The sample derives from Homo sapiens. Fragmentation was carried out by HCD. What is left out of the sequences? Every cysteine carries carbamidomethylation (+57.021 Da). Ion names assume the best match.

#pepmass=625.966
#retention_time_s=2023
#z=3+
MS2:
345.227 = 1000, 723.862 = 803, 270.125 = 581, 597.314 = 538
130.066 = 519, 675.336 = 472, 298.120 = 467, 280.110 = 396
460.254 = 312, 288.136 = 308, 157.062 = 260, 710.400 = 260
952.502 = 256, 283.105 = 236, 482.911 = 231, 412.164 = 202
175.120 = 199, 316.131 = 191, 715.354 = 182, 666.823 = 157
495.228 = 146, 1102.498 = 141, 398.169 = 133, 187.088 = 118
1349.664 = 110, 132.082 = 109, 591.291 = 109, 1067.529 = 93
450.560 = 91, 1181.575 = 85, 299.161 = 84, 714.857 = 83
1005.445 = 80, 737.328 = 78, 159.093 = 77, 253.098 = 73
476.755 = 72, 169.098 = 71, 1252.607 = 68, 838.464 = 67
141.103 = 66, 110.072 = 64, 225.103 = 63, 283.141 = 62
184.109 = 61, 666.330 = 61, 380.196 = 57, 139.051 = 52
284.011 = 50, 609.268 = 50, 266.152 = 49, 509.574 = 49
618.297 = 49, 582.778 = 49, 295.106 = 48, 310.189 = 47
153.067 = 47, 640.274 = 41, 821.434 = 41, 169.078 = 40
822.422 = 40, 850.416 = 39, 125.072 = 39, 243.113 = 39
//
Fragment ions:
110.072: imm(H)
141.103: int(PA-CO)
159.093: imm(W)
169.098: int(PA)
175.120: y1
243.113: int(NQ)
266.152: int(PPA)
283.141: int(PAN)
288.136: a2
298.120: b2-H2O
299.161: y5(2+)
316.131: b2
345.227: y3
380.196: int(NPPA)
398.169: int(PAND)
412.164: b3-H2O
460.254: y4
476.755: y8(2+)
482.911: y13(3+)
582.778: y10-NH3(2+)
591.291: y10(2+)
597.314: y5
609.268: int(PPANDN)
618.297: y11-NH3(2+)
640.274: int(PANDNQ)
666.330: y12-H2O(2+)
666.823: y12-NH3(2+)
675.336: y12(2+)
710.400: y6
714.857: y13-H2O(2+)
715.354: y13-NH3(2+)
723.862: y13(2+)
821.434: y7-NH3
838.464: y7
952.502: y8
1067.529: y9
1181.575: y10
1252.607: y11
1349.664: y12
Likeliest peptide: EWNPPANDNQLHDGLR (almost certain)
Mods: none; Formula: C80H118N26O27; Monoisotopic mass: 1874.8660 Da; Bonds covered: 13 of 15; Observed mass: 1874.876 Da